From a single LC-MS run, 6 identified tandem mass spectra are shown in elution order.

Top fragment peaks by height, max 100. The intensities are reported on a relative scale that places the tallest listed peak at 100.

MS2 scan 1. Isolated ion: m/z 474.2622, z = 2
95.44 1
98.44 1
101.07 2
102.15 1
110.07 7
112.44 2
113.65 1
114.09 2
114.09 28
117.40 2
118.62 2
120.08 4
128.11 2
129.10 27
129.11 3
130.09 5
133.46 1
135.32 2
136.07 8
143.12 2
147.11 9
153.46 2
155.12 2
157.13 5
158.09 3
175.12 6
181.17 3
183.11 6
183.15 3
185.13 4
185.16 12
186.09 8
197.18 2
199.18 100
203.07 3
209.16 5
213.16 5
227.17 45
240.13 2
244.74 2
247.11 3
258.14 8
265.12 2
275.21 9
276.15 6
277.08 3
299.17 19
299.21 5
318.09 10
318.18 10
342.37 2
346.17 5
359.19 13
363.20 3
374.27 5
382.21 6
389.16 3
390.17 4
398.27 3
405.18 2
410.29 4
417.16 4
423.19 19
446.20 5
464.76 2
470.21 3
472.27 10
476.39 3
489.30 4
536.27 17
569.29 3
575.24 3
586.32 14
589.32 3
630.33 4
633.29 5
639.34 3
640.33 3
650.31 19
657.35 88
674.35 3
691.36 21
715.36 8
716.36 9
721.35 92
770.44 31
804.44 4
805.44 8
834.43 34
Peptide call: ILANLM[Oxidation]EK
Estimated probability: 99%
Also possible: n/a
Mods: oxidation on M6; Molecular formula: C41H74N10O13S; Taxon: Flavobacterium johnsoniae; Residues the ladder does not order: none
Explained peaks:
ion	m/z
y1-H2O	129.10
y1-NH3	130.09
y1	147.11
internal LA-CO	157.13
internal AN-CO	158.09
internal LA	185.13
internal AN	186.09
a2	199.18
b2-H2O	209.16
b2	227.17
y2-H2O	258.14
y2	276.15
internal M[Oxidation]E	277.08
internal LAN	299.17
y3-CH4SO	359.19
internal LM[Oxidation]E	390.17
y3-H2O	405.18
y3	423.19
internal ANLM[Oxidation]	446.20
y4-CH4SO	472.27
y4	536.27
y5-CH4SO	586.32
y5-NH3	633.29
y5	650.31
y6-CH4SO	657.35
y6	721.35
y7-CH4SO	770.44
y7	834.43

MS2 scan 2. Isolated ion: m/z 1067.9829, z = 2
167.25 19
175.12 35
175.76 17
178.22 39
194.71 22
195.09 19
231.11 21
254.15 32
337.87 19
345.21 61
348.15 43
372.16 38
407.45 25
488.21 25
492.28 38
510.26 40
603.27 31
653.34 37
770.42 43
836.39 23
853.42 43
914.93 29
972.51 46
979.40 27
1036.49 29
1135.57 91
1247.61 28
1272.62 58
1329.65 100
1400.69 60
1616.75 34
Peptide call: ELM[Oxidation]ESEAGHYTTFITYAR
Estimated probability: 99%
Also possible: n/a
Mods: oxidation on M3; Molecular formula: C94H139N23O32S; Taxon: Flavobacterium johnsoniae; Residues the ladder does not order: E1-E4, S5-E6, F13-I14, T15-A17
Explained peaks:
ion	m/z
y1	175.12
internal GH	195.09
b3-H2O	372.16
y4	510.26
y6	770.42
y8	972.51
y9	1135.57
y10	1272.62
y11	1329.65
y12	1400.69
y14	1616.75

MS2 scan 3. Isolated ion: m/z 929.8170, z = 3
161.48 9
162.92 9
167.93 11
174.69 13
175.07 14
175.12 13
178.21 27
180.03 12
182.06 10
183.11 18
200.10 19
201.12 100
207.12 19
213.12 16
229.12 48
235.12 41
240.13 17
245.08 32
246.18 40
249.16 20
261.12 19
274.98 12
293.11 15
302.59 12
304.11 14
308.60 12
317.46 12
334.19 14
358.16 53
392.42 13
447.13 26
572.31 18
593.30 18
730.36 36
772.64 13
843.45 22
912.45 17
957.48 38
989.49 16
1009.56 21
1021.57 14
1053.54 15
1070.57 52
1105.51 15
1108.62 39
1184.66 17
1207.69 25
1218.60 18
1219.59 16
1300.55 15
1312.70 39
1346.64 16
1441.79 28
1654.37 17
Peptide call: DLEYEQKAQLQPHVVYLALSSEVK
Estimated probability: 90%
Also possible: n/a
Mods: none; Molecular formula: C126H199N31O40; Taxon: Flavobacterium johnsoniae; Residues the ladder does not order: D1-L2, Y4-Q9, P12-H13, Y16-E22, V23-K24
Explained peaks:
ion	m/z
a2	201.12
b2	229.12
y2	246.18
internal SSE	304.11
internal PHV	334.19
b3	358.16
y9	1009.56
b9	1105.51
y10	1108.62
y11	1207.69
b10	1218.60
b11	1346.64
y13	1441.79

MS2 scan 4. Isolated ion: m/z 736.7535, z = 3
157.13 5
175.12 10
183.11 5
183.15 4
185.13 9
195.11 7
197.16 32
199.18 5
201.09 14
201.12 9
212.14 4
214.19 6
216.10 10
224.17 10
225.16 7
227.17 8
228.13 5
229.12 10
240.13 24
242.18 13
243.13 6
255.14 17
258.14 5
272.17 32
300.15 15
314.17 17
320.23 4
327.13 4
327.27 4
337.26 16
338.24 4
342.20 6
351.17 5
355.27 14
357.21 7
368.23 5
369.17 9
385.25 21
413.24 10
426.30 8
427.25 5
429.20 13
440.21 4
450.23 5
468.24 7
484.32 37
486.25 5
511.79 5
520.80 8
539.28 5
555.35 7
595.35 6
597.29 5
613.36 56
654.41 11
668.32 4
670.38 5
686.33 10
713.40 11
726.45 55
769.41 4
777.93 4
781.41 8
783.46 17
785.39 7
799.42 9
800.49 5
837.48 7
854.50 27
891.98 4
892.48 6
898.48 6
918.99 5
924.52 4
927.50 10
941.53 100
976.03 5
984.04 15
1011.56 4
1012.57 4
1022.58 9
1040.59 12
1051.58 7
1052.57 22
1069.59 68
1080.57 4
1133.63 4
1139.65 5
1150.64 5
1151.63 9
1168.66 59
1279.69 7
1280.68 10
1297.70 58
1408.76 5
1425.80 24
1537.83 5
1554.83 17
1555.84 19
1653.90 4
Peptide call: KLIAEVEKEVQSQLEVLPR
Estimated probability: 99%
Also possible: n/a
Mods: none; Molecular formula: C98H170N26O31; Taxon: Flavobacterium johnsoniae; Residues the ladder does not order: K1-L2
Explained peaks:
ion	m/z
internal IA-CO	157.13
y1	175.12
internal IA	185.13
internal LI-CO	199.18
internal AE	201.09
internal EV-CO	201.12
a2	214.19
internal QS	216.10
b2-H2O	224.17
b2-NH3	225.16
internal LI	227.17
internal VQ	228.13
internal EV	229.12
internal EK-H2O	240.13
b2	242.18
internal LE	243.13
y2-NH3	255.14
internal EK	258.14
y2	272.17
internal AEV	300.15
internal IAE	314.17
a3	327.27
b3-H2O	337.26
b3-NH3	338.24
internal LEV	342.20
b3	355.27
internal VEK	357.21
y3-NH3	368.23
y3	385.25
internal IAEV	413.24
b4	426.30
internal LIAE	427.25
internal AEVE	429.20
y4	484.32
internal EVEK	486.25
b9-H2O++	511.79
b9++	520.80
b5	555.35
y5-H2O	595.35
y5	613.36
b6	654.41
y12++	713.40
y6	726.45
y13-NH3++	769.41
y13++	777.93
b7	783.46
y7-NH3	837.48
y7	854.50
y15++	891.98
y15++ iso1	892.48
y16-NH3++	918.99
y8-NH3	924.52
y16++	927.50
y8	941.53
y17++	984.04
b9-H2O	1022.58
b9	1040.59
y9-H2O	1051.58
y9-NH3	1052.57
y9	1069.59
b10	1139.65
y10-H2O	1150.64
y10-NH3	1151.63
y10	1168.66
y11-H2O	1279.69
y11-NH3	1280.68
y11	1297.70
y12-NH3	1408.76
y12	1425.80
y13	1554.83
y13 iso1	1555.84
y14	1653.90

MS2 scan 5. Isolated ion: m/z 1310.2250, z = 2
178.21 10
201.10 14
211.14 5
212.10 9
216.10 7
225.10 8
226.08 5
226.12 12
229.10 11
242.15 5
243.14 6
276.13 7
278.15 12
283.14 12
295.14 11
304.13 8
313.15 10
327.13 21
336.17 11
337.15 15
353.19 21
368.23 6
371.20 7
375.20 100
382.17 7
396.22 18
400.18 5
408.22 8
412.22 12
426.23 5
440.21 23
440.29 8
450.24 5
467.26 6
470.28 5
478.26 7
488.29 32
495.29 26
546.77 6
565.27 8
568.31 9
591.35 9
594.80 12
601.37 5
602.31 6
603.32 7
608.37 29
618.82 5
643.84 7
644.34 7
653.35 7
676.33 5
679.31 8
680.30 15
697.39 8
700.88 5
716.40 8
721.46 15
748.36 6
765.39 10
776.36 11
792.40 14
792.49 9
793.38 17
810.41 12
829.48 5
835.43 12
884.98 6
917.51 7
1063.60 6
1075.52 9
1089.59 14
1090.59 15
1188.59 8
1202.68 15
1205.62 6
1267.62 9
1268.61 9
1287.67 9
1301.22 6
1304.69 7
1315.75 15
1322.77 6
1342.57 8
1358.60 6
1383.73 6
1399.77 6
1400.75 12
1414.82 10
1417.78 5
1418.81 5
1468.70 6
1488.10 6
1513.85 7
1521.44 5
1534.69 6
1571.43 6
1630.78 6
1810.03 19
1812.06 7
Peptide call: QNKPNDLPANIVIIATTSQILPMK
Estimated probability: 90%
Also possible: n/a
Mods: none; Molecular formula: C116H199N31O35S; Taxon: Flavobacterium johnsoniae; Residues the ladder does not order: Q1-K3, P4-L7, P8-I11, A15-T16, T17-Q19, M23-K24
Explained peaks:
ion	m/z
internal PM-CO	201.10
internal LP	211.14
internal PN	212.10
internal SQ	216.10
b2-H2O	225.10
b2-NH3	226.08
internal PM	229.10
internal QI	242.15
internal NK	243.14
y2	278.15
internal PAN	283.14
internal PND	327.13
b3-H2O	353.19
b3	371.20
y3	375.20
internal LPAN	396.22
internal PNDL	440.21
internal NIVI	440.29
y4-H2O	470.28
y4	488.29
internal PANIV	495.29
b5-NH3	565.27
y5	601.37
internal PANIVI	608.37
b12-H2O++	643.84
b12-NH3++	644.34
b6-H2O	679.31
b6-NH3	680.30
b13-NH3++	700.88
b7-H2O	792.40
b7-NH3	793.38
b7	810.41
y8	917.51
b10-NH3	1075.52
y10	1089.59
y10 iso1	1090.59
b11-NH3	1188.59
y11	1202.68
b11	1205.62
b12-NH3	1287.67
p-H2O++	1301.22
b12	1304.69
y12	1315.75
b13-H2O	1399.77
b13-NH3	1400.75
y13	1414.82
b13	1417.78
b14-NH3	1513.85
y17	1810.03

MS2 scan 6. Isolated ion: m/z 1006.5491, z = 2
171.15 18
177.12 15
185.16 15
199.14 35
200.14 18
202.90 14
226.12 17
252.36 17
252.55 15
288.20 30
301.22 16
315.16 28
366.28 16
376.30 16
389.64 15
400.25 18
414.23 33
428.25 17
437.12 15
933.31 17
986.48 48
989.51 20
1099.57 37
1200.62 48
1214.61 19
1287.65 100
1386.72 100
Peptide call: VVLSNIVSTIATSYFELR
Estimated probability: 90%
Also possible: n/a
Mods: none; Molecular formula: C92H150N22O28; Taxon: Flavobacterium johnsoniae; Residues the ladder does not order: L3-I6, A11-E16, L17-R18
Explained peaks:
ion	m/z
a2	171.15
b2	199.14
y2	288.20
internal LSN	315.16
internal VLSN	414.23
internal LSNI	428.25
y8	986.48
y9	1099.57
y10	1200.62
y11	1287.65
y12	1386.72

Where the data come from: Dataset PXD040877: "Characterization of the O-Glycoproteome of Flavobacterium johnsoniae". The material is from Flavobacterium johnsoniae UW101. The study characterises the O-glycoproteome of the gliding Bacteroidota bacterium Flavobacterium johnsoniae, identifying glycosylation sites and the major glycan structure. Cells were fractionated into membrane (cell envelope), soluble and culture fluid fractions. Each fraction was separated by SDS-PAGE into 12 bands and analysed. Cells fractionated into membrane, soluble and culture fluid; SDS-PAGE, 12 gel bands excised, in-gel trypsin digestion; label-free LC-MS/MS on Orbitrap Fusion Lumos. Sample details: strain: UW101; material: soluble fraction; extract: SDS-PAGE gel bands, trypsin digest. Digestion enzyme: trypsin. Instrument used: Orbitrap Fusion Lumos.